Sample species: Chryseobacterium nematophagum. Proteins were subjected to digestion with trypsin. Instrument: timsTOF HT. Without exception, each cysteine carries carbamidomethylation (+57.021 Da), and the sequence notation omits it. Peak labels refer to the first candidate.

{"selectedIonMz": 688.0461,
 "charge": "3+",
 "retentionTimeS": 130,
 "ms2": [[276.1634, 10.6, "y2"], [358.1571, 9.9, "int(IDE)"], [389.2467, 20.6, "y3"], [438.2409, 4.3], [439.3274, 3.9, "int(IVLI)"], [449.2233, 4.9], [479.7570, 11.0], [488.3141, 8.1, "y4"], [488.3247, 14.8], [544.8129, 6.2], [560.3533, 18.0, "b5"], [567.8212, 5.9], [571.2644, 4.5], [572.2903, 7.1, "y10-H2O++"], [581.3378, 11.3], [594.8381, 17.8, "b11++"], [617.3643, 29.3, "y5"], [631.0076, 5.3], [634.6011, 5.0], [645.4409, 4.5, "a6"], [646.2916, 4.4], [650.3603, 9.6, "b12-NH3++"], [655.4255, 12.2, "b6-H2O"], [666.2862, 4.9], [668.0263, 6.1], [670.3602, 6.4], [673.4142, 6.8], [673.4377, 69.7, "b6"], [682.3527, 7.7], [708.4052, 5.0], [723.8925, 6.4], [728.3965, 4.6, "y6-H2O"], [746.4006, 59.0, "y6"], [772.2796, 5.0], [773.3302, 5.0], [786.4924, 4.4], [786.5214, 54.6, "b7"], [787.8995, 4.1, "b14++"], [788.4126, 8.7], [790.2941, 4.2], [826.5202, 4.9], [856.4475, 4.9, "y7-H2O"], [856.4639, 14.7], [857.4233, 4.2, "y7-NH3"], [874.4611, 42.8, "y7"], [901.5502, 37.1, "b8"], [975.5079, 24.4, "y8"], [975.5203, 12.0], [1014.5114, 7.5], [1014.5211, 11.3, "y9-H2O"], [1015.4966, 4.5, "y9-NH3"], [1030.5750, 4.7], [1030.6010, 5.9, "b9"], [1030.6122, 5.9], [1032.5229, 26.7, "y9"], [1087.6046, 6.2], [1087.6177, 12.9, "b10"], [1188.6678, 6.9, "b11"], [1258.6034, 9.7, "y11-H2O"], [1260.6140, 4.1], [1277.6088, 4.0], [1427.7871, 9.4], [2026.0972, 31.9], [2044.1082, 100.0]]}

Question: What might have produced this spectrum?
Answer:
#1 HPIVLIIDEGTQEEVITR: 0.99